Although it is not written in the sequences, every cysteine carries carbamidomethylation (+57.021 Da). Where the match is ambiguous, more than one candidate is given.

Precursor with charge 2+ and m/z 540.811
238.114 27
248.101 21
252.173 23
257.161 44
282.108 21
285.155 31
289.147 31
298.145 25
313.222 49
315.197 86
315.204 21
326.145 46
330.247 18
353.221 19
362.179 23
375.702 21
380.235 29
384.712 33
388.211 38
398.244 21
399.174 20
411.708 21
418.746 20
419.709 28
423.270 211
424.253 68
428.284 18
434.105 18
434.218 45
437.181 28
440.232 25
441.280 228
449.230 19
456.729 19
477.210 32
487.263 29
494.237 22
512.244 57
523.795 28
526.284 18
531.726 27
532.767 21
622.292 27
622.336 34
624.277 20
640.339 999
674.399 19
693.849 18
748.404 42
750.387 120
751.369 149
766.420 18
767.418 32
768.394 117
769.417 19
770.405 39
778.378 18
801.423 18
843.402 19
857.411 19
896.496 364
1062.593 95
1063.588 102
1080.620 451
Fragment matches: y_7 at 640.339 | precursor at 1080.620 | y_9 at 896.496 | b_4 at 441.280 | b_4-H2O at 423.270 | y_8-NH3 at 751.369 | y_8 at 768.394 | b_4-NH3 at 424.253 | b_3 at 313.222 | int. PGGN at 326.145 | int. KQ at 257.161 | b_8-H2O at 748.404 | y_9-NH3²⁺ at 440.232 | int. PGGNPA at 494.237 | y_3 at 315.204 | b_8 at 766.420
Plausible peptides:
  ALKQPGGNPAK 85%
  something unlisted 15%
Mods: none
Molecular formula: C47H81N15O14
Monoisotopic mass: 1079.6087 Da
Share of listed intensity explained: 65%
Cleavages seen: 4 of 10
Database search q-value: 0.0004
Species: Caulobacter vibrioides
Order not shown by the fragments: A1-L2, P5-N8, P9-K11

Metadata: Sample organism: Caulobacter vibrioides NA1000. Conditions of this sample: strain: NA1000; material: whole cells. Cleaved with trypsin. Note that the instrument was timsTOF Pro.